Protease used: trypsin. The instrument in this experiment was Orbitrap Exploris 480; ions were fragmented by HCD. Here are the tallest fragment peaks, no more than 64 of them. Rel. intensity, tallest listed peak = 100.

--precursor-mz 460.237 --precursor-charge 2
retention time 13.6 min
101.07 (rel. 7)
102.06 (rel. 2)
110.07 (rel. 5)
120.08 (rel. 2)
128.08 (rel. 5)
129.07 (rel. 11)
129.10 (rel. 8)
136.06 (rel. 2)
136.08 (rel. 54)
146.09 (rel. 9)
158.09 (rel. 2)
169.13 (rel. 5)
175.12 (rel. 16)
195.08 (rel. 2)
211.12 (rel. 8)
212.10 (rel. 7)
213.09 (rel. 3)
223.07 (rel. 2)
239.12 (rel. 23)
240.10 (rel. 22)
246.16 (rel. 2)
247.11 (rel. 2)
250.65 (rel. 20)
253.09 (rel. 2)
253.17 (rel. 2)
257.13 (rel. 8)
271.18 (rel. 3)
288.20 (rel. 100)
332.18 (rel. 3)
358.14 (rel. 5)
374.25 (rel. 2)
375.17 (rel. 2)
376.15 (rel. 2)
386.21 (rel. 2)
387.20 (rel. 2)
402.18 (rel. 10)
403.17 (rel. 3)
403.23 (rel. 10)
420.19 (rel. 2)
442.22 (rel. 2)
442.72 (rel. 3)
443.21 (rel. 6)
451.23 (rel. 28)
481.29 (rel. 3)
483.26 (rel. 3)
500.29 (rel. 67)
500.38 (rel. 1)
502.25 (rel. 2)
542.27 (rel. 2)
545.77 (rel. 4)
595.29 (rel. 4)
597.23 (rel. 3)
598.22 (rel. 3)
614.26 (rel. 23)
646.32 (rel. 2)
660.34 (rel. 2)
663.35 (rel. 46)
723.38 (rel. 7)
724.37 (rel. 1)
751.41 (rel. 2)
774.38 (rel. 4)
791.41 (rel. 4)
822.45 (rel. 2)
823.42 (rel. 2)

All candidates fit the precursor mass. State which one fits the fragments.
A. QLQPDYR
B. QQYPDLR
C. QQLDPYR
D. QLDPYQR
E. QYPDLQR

Chosen: B (QQYPDLR). Matches among the b and y ions: 2 for A, 10 for B, 5 for C, 2 for D and 2 for E.

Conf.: almost certain
Peak annotations: 101.07 [a1], 136.08 [Imm-Y], 158.09 [y1-NH3], 175.12 [y1], 213.09 [internal PD], 239.12 [b2-H2O], 240.10 [b2-NH3], 250.65 [y4++], 257.13 [b2], 271.18 [y2-NH3], 288.20 [y2], 332.18 [y5++], 376.15 [internal YPD], 386.21 [y3-NH3], 387.20 [y6-H2O++], 402.18 [b3-H2O], 403.17 [b3-NH3], 403.23 [y3], 420.19 [b3], 451.23 [parent-H2O++], 483.26 [y4-NH3], 500.29 [y4], 614.26 [b5-H2O], 646.32 [y5-NH3], 663.35 [y5], 774.38 [y6-NH3], 791.41 [y6]